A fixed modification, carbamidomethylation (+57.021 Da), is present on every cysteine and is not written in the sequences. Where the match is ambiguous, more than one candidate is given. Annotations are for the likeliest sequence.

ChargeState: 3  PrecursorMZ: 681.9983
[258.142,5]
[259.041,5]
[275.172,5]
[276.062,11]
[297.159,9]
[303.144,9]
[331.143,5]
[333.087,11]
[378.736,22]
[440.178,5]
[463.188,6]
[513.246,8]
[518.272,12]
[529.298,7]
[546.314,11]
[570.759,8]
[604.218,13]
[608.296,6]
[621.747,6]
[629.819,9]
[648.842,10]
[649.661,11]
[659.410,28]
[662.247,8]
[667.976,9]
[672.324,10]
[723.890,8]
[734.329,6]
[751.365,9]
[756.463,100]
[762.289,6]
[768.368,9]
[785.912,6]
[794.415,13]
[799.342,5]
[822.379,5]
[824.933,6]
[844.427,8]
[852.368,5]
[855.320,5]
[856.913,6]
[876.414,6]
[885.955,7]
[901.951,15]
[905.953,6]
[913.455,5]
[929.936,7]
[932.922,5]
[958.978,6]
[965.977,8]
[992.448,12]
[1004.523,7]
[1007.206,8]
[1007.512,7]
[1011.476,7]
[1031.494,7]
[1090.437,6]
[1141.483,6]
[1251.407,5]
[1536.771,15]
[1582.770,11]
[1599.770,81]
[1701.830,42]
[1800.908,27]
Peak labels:
659.410	y6
756.463	y7 +P
378.736	y7^2
1701.830	y15
1800.908	y16 +V
822.379	b7
1141.483	b10 +TSM
529.298	y5-NH3
440.178	b4-H2O
992.448	b9-H2O
Match: ENVDNLHTSMM(ox)PLATNLK
Est. probability: 0.60
Not ruled out: ENVDNLHTSM(ox)MPLATNLK, 0.30
The peaks do not settle the modification site.

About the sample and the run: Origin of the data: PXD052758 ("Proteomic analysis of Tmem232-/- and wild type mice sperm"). The sample was obtained from Mus musculus. Recorded for this sample: material: sperm from caudal epididymis; time: 8 weeks old; multiplexed genotypes: Tmem232 knockout and wild type. Proteolysis: trypsin. Analysis was carried out on timsTOF Pro. The peak lists were processed by MaxQuant, which moves fragments of known charge to their 1+ m/z.